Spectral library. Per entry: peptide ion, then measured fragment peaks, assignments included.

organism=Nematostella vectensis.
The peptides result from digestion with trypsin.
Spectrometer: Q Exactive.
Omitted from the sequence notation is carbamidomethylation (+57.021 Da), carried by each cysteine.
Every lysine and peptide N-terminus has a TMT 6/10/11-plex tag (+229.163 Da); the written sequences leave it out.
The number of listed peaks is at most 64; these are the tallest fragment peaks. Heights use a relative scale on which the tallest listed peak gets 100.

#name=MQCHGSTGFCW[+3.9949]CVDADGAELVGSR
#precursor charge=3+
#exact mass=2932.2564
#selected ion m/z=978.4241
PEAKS
Mz 110.071 Int 36 [imm. H]
Mz 120.081 Int 13 [imm. F]
Mz 133.043 Int 22 [imm. C(cam)]
Mz 140.047 Int 32
Mz 146.059 Int 22
Mz 168.065 Int 8
Mz 174.054 Int 26
Mz 175.119 Int 32 [y1]
Mz 176.159 Int 9
Mz 178.064 Int 12
Mz 230.169 Int 47 [tag ion]
Mz 232.110 Int 9
Mz 248.180 Int 8
Mz 288.079 Int 8
Mz 307.104 Int 14
Mz 319.171 Int 31 [y3]
Mz 325.115 Int 12
Mz 351.111 Int 23 [CW[+3.9949] internal]
Mz 361.209 Int 10 [b1]
Mz 369.209 Int 9
Mz 376.274 Int 24
Mz 418.240 Int 13 [y4]
Mz 489.267 Int 18 [b2]
Mz 531.323 Int 24 [y5]
Mz 589.318 Int 10
Mz 603.404 Int 8
Mz 621.303 Int 13 [a3]
Mz 649.297 Int 34 [b3]
Mz 660.366 Int 12 [y6]
Mz 758.360 Int 33 [a4]
Mz 786.356 Int 51 [b4]
Mz 788.423 Int 99 [y8]
Mz 843.378 Int 48 [b5]
Mz 902.415 Int 14 [a6]
Mz 903.450 Int 36 [y9]
Mz 912.399 Int 11 [b6-H2O]
Mz 930.410 Int 38 [b6]
Mz 970.011 Int 9
Mz 974.487 Int 55 [y10]
Mz 995.434 Int 15
Mz 1013.447 Int 24 [b7-H2O]
Mz 1031.455 Int 20 [b7]
Mz 1044.450 Int 10
Mz 1070.468 Int 43 [b8-H2O]
Mz 1088.478 Int 46 [b8]
Mz 1089.513 Int 71 [y11]
Mz 1188.581 Int 33 [y12]
Mz 1189.543 Int 7
Mz 1207.551 Int 59 [a9]
Mz 1217.535 Int 8 [b9-H2O]
Mz 1235.546 Int 32 [b9]
Mz 1304.568 Int 12
Mz 1348.612 Int 28 [y13]
Mz 1367.581 Int 18 [a10]
Mz 1395.578 Int 26 [b10]
Mz 1412.601 Int 39
Mz 1521.653 Int 7 [y14-NH3]
Mz 1538.681 Int 12 [y14]
Mz 1585.650 Int 22 [b11]
Mz 1602.674 Int 7
Mz 1654.668 Int 10
Mz 1717.677 Int 8
Mz 1798.897 Int 10
Mz 1956.034 Int 100
$$$$
Certainty: probable, 90%

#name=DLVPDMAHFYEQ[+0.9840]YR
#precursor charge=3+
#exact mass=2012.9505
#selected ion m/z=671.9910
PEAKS
Mz 102.055 Int 3 [imm. E]
Mz 104.053 Int 17 [imm. M]
Mz 110.071 Int 100 [imm. H]
Mz 111.073 Int 5 [imm. H isotope]
Mz 112.087 Int 2 [imm. R-NH3]
Mz 115.086 Int 2
Mz 116.070 Int 3
Mz 120.080 Int 8 [imm. F]
Mz 133.085 Int 4
Mz 136.075 Int 14 [imm. Y]
Mz 155.069 Int 3
Mz 158.092 Int 6 [y1-NH3]
Mz 166.060 Int 2
Mz 175.118 Int 21 [y1]
Mz 176.159 Int 2
Mz 181.107 Int 3 [AH-CO internal]
Mz 185.091 Int 2 [PD-CO internal]
Mz 192.076 Int 2
Mz 206.091 Int 2
Mz 209.102 Int 4 [AH internal]
Mz 213.086 Int 8 [PD internal]
Mz 230.169 Int 8 [tag ion]
Mz 248.179 Int 2
Mz 257.138 Int 7 [HF-CO internal]
Mz 259.091 Int 2 [EQ[+0.9840] internal]
Mz 265.117 Int 2 [YE-CO internal]
Mz 283.142 Int 3
Mz 285.133 Int 7 [HF internal]
Mz 293.112 Int 2 [YE internal]
Mz 321.154 Int 4 [y2-NH3]
Mz 338.180 Int 21 [y2]
Mz 340.141 Int 3 [MAH internal]
Mz 344.125 Int 2 [PDM internal]
Mz 344.144 Int 2
Mz 345.196 Int 12 [b1]
Mz 376.274 Int 4
Mz 430.284 Int 4 [a2]
Mz 458.279 Int 25 [b2]
Mz 467.223 Int 4 [y3]
Mz 507.314 Int 4
Mz 529.352 Int 4 [a3]
Mz 557.347 Int 42 [b3]
Mz 573.260 Int 2
Mz 591.792 Int 2
Mz 596.265 Int 6 [y4]
Mz 614.321 Int 2
Mz 614.791 Int 2
Mz 620.397 Int 3
Mz 628.316 Int 3 [b9++]
Mz 706.276 Int 2
Mz 729.812 Int 2
Mz 759.327 Int 17 [y5]
Mz 769.425 Int 31 [b5]
Mz 900.465 Int 9 [b6]
Mz 906.394 Int 27 [y6]
Mz 943.502 Int 2 [a7]
Mz 971.502 Int 14 [b7]
Mz 1008.531 Int 2
Mz 1043.454 Int 14 [y7]
Mz 1108.558 Int 5 [b8]
Mz 1114.477 Int 2
Mz 1186.474 Int 5
Mz 1186.628 Int 2
Mz 1457.607 Int 2 [y11]
$$$$
Certainty: confident, 99%